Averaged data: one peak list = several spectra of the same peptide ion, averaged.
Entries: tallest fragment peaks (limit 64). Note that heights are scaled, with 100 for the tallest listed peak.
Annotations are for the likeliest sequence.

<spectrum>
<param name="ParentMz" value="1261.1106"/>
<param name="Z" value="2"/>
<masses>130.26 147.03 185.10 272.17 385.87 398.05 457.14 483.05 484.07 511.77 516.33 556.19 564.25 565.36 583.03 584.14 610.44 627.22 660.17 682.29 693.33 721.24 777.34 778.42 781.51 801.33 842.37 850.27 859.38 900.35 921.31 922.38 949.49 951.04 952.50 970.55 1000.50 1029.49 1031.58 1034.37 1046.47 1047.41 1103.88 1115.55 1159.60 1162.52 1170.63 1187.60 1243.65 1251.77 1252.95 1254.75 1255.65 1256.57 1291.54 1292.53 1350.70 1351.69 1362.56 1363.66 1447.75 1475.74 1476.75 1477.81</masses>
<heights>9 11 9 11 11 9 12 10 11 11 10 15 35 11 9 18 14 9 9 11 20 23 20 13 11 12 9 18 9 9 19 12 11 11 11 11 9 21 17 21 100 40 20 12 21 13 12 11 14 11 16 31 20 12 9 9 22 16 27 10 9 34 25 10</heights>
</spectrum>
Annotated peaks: {"y1 +K": 147.03, "y5": 564.25, "y7 +NV": 777.34, "y9 +GD": 949.49, "y10 +P": 1046.47, "y11 +L": 1159.60, "b5": 584.14, "b6 +H": 721.24, "b7 +E": 850.27, "b8 +A": 921.31, "b9 +L": 1034.37, "b10 +Q": 1162.52, "b11 +E": 1291.54, "b12 +A": 1362.56, "b13 +L": 1475.74, "a5": 556.19, "a6": 693.33, "y5 isotope": 565.36, "y7 isotope": 778.42, "b8 isotope": 922.38, "y10 isotope": 1047.41, "b11 isotope": 1292.53, "b12 isotope": 1363.66, "b13 isotope": 1476.75}
Peptide: SVEMHHEALQEALPGDNVGFNVK - 0.99
Modifications: none; Molecular formula: C109H169N31O36S; Calculated mass: 2520.2067 Da; Explained intensity: 52%; From protein: Elongation factor 1-alpha (EF1A, Q41803); Location: 279-301; Taxon: Zea mays; Order taken from the database: S1-H5, G15-D16, N17-V18, G19-V22

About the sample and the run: The analysed material came from Zea mays. Fragmentation used: HCD. MS2 resolution: low (0.5 m/z tolerance).